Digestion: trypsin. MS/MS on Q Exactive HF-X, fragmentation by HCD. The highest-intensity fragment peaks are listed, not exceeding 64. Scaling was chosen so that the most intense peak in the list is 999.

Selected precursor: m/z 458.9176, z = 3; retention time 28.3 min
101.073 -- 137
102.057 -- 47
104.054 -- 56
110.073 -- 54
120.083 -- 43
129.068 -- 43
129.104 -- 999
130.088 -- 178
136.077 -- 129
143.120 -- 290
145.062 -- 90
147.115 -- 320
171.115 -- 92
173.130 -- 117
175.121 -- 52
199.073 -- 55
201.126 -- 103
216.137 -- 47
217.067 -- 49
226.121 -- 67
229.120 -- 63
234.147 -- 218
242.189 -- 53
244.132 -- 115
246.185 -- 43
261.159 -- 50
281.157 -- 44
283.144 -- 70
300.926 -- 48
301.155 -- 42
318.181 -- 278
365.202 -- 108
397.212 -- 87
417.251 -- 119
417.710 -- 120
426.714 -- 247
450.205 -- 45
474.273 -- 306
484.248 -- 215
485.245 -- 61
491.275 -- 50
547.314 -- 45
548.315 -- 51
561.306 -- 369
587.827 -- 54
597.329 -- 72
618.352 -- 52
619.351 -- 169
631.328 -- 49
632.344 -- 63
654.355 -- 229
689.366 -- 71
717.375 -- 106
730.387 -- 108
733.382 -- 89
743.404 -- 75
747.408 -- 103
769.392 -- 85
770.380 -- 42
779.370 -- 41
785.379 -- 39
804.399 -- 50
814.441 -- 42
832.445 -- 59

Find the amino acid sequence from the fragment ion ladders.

The neutral mass is 1373.731 Da for the 3+ precursor at m/z 458.9176.

y series, reading in from the C-terminus, initial value water plus a proton (19.018):
y1 147.115: +128.097 = K
y2 261.159: +114.044 = N
y3 318.181: +57.022 = G
y4 417.251: +99.070 = V
y5 474.273: +57.022 = G
y6 561.306: +87.033 = S
y7 632.344: +71.038 = A
y8 689.366: +57.022 = G
y9 804.399: +115.033 = maybe D
The whole peptide (MH+) lies 570.34 above the last y ion, matching unidentified residues

Stepping through the b ions from the N-terminus, beginning from a proton (1.007):
b2 242.189: +241.182 = a gap (could be K + L/I, in either order)
b ion 743.404: +501.215 = unidentified residues
b ion 814.441: +71.037 = A

b 242.189 plus y 804.399 differs from the neutral mass plus two protons by 329.16 = unidentified residues

That gives [gap 241.182][gap 329.16][gap 115.033]GASGVGNK; these steps do not settle the rest.

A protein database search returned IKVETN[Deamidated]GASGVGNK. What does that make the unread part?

241.182 = IK (calculated 241.179)
329.16 = VET (calculated 329.159)
115.033 = N[Deamidated] (calculated 115.027)
Calculated mass 1373.715 Da; observed 1373.731 Da.

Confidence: confident, 98%
Interpreted peaks: imm(E) 102.06 | y1-H2O 129.10 | y1-NH3 130.09 | y1 147.12 | b2 242.19 | y2-NH3 244.13 | y2 261.16 | y6²⁺ 281.16 | y3-NH3 301.16 | y3 318.18 | y4 417.25 | y5 474.27 | y6 561.31 | y13²⁺ 631.33 | y7 632.34 | y8 689.37 | b7 743.40 | y9 804.40 | b8 814.44